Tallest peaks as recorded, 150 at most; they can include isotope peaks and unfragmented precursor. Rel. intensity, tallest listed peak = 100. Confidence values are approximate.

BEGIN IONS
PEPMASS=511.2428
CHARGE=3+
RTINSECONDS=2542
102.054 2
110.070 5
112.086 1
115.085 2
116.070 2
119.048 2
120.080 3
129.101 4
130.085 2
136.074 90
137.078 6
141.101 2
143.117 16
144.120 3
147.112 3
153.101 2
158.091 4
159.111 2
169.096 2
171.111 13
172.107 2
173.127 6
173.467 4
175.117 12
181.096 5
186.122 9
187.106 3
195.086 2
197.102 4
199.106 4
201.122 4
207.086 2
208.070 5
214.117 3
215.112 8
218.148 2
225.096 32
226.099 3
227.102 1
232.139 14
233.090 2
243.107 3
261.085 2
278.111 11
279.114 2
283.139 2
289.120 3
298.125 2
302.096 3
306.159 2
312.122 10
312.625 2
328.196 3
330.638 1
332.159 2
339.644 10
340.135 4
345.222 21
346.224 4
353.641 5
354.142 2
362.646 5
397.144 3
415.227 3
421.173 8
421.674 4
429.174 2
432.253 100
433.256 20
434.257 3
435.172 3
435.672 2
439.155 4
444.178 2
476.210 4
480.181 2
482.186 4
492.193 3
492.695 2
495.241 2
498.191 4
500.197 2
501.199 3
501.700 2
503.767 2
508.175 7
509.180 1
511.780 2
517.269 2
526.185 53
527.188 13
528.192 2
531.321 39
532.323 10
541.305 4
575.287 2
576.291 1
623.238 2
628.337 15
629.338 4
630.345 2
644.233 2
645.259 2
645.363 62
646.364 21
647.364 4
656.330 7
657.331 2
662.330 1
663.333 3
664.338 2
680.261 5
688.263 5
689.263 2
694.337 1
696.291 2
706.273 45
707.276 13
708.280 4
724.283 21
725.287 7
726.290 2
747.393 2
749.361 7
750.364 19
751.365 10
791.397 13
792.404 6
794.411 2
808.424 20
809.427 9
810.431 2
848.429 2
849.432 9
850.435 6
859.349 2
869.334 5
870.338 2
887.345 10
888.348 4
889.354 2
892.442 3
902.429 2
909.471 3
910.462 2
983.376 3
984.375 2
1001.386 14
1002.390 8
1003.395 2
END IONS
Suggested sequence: SHN[Deamidated]GEPTYNVSIGR (0.95)
Modifications: deamidation on N3 | Chemical formula: C64H98N20O24 | Precursor error: +0.2 ppm | Intensity explained: 83% | Bonds covered: 11 of 13 | Protein: Profilin (ROHU_019712, A0A498N678) | Organism: Labeo rohita
Peak identities: y(4) 432.253; Imm-Y 136.074; y(6) 645.363; b(5) 526.185; b(7)-H2O 706.273; y(5) 531.321; b(2) 225.096; y(3) 345.222; b(7) 724.283; y(6) M+1 646.364; y(7) 808.424; y(4) M+1 433.256; internal IG-CO 143.117; y(6)-NH3 628.337; y(2) 232.139; b(9) 1001.386; b(7)-H2O M+1 707.276; internal IG 171.111; y(7)-NH3 791.397; b(5) M+1 527.188; y(1) 175.117; internal YN 278.111; y(5) M+1 532.323; b(6)^2+ 312.122; b(8) 887.345; y(7) M+1 809.427; internal NV-CO 186.122; b(9) M+1 1002.390; y(2)-NH3 215.112; b(7) M+1 725.287; b(5)-H2O 508.175; Imm-Y M+1 137.078; internal SI-CO 173.127; y(7)-NH3 M+1 792.404; b(8)-H2O 869.334; b(7)^2+ 362.646; b(7)-H2O^2+ 353.641; Imm-H 110.070; internal PT-H2O 181.096; y(6)-NH3 M+1 629.338; a(5) 498.191; y(6) M+2 647.364; internal SI 201.122; internal PT 199.106; a(2) 197.102; internal PTYN 476.210; y(1)-NH3 158.091; b(8) M+1 888.348; y(3) M+1 346.224; b(7)-H2O M+2 708.280; internal HN[Deamidated]GE 439.155; internal NV 214.117; b(4) 397.144; b(9)^2+ 501.199; y(8)-NH3 892.442; b(2) M+1 226.099; y(4)-NH3 415.227; y(4) M+2 434.257; internal N[Deamidated]GE 302.096; b(8)-H2O^2+ 435.172; b(9)-H2O^2+ 492.193; y(8) 909.471; internal IG-CO M+1 144.120; internal VS 187.106; b(9)-H2O 983.376; y(3)-NH3 328.196; b(6) 623.238; a(7) 696.291; y(7) M+2 810.431; b(7)-H2O^2+ M+1 354.142; b(9)-H2O M+1 984.375; b(8)^2+ 444.178; a(8) 859.349; b(5) M+2 528.192; b(6)^2+ M+1 312.625; b(9) M+2 1003.395; internal VS-H2O 169.096; y(9)^2+ 503.767; b(8)-H2O M+1 870.338; Imm-E 102.054; b(9)-H2O^2+ M+1 492.695; internal VS-CO 159.111; b(8)-H2O^2+ M+1 435.672; b(8) M+2 889.354; b(7) M+2 726.290; b(2)-H2O 207.086; b(9)^2+ M+1 501.700; y(6)-NH3 M+2 630.345; internal YN M+1 279.114; internal EP 227.102; Imm-R-NH3 112.086; b(5)-H2O M+1 509.180

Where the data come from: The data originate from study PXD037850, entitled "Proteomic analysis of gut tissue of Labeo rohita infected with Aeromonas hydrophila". Sample source (organism): Labeo rohita. Conditions of this sample: material: intestine tissue; treatment: vehicle (PBS injection); time: 48 hours post infection. Protein cleavage by trypsin. Tandem mass spectra were obtained on Orbitrap Fusion by means of HCD fragmentation.